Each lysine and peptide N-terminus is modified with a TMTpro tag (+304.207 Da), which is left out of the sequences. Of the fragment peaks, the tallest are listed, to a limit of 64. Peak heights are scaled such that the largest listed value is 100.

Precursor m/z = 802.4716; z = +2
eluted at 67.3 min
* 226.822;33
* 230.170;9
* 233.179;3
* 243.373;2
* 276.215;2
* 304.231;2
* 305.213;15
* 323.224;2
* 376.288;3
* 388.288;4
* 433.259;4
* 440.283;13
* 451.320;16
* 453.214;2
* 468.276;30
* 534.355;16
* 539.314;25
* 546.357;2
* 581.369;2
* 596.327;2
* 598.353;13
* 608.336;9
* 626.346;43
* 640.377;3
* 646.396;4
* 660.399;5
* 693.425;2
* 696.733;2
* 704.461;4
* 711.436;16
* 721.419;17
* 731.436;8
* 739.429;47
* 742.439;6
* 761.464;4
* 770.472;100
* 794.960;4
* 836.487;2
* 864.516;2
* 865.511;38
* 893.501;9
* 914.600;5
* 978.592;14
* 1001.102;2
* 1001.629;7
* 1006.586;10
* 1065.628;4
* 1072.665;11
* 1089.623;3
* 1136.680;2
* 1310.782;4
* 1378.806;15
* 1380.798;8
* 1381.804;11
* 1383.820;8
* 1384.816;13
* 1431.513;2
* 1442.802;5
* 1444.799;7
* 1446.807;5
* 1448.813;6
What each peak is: 305.213 [intact tag] | 433.259 [y5++] | 440.283 [a1] | 451.320 [y1] | 468.276 [b1] | 534.355 [y2-CH4SO] | 539.314 [b2] | 598.353 [y2] | 608.336 [b3-H2O] | 626.346 [b3] | 693.425 [y3-H2O] | 704.461 [y4-CH4SO] | 711.436 [y3] | 721.419 [b4-H2O] | 739.429 [b4] | 770.472 [parent-CH4SO++] | 836.487 [b5] | 865.511 [y5] | 893.501 [b6] | 914.600 [y6-CH4SO] | 978.592 [y6] | 1001.629 [y7-CH4SO] | 1006.586 [b7] | 1065.628 [y7] | 1072.665 [y8-CH4SO] | 1089.623 [b8-CH4SO]
Top candidate: YASLPGIM[+15.9949]K [firm]
Elemental formula: C61[13C]14H124N12[15N]4O19S
Intensity explained: 71%
Cleavages seen: 8 of 8
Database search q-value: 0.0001
Species: Bdellovibrio bacteriovorus
Observed mass: 1602.929 Da
Residues the ladder does not order: none

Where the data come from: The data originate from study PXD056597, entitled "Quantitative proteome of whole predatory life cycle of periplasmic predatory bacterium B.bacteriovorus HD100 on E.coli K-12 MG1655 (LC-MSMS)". The sample was prepared from Bdellovibrio bacteriovorus HD100. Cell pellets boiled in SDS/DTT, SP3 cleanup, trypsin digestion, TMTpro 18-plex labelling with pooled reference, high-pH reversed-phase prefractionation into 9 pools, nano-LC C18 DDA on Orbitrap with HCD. Sample details: strain: HD100 and K-12 MG1655; material: cell pellet; genotype: wild type; medium: Ca/HEPES buffer. Digestion was done with trypsin. Spectrometer: Orbitrap Fusion Lumos.